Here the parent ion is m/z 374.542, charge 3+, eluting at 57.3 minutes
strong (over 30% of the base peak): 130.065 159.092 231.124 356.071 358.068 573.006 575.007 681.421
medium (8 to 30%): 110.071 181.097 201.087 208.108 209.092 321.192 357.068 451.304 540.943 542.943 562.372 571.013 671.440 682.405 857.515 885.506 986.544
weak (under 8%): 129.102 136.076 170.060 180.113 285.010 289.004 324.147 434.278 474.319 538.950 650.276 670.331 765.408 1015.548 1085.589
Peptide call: QPLLKHWEA (60%); alternatively other (40%)
Precursor neutral mass: 1120.604 Da
Ions assigned: 110.07 is immonium H | 159.09 is immonium W | 201.09 is y2-H2O | 208.11 is b2-H2O | 209.09 is b2-NH3 | 321.19 is b3-H2O | 434.28 is b4-H2O | 562.37 is b5-H2O | 670.33 is y5 | 765.41 is y6-H2O | 885.51 is b7-H2O | 1015.55 is b8-NH3

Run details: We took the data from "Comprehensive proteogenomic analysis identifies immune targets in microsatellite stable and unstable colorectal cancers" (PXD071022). The material is from Homo sapiens. The sample: material: primary tumor tissue (large intestine); clinical group: mucinous adenocarcinoma; extract: HLA class I peptides (W6/32 immunoprecipitation). Sample preparation did not include digestion with a protease. These spectra were measured on Orbitrap Ascend.